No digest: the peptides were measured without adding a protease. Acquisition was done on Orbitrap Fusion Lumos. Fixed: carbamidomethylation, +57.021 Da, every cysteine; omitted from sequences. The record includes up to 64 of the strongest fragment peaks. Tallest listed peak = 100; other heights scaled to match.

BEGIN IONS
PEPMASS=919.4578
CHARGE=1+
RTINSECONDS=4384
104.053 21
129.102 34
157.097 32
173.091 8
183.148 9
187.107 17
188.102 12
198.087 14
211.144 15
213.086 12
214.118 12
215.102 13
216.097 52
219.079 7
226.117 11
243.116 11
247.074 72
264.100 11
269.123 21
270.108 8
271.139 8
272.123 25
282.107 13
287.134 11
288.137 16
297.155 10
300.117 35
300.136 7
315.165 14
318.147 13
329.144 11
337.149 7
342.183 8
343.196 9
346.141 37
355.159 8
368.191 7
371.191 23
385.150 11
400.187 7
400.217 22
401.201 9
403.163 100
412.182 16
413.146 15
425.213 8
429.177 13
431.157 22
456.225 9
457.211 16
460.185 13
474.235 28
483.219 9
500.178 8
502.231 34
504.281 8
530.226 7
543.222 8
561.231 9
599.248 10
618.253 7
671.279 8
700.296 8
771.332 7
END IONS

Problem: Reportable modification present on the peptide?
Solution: The answer is no.

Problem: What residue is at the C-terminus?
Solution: It is leucine or isoleucine (L/I).

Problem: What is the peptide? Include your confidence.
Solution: {"GVMDVNTAL": "95%"}

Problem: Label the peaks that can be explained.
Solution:
104.053 → imm M
129.102 → a2
157.097 → b2
269.123 → NTA-H2O internal
287.134 → NTA internal
288.137 → b3
297.155 → VNT-H2O internal
315.165 → VNT internal
329.144 → DVN internal
346.141 → VMD internal
385.150 → b4-H2O
400.217 → y4-H2O
401.201 → y4-NH3
403.163 → b4
460.185 → MDVN internal
474.235 → a5
502.231 → b5
599.248 → b6-NH3
700.296 → b7-NH3
771.332 → b8-NH3

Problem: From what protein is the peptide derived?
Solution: Small ribosomal subunit protein eS12 (RPS12, P25398, Homo sapiens), residues 10 to 18.

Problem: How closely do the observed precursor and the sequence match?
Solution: Calculation gives m/z 919.4553, hence an error of +2.7 ppm.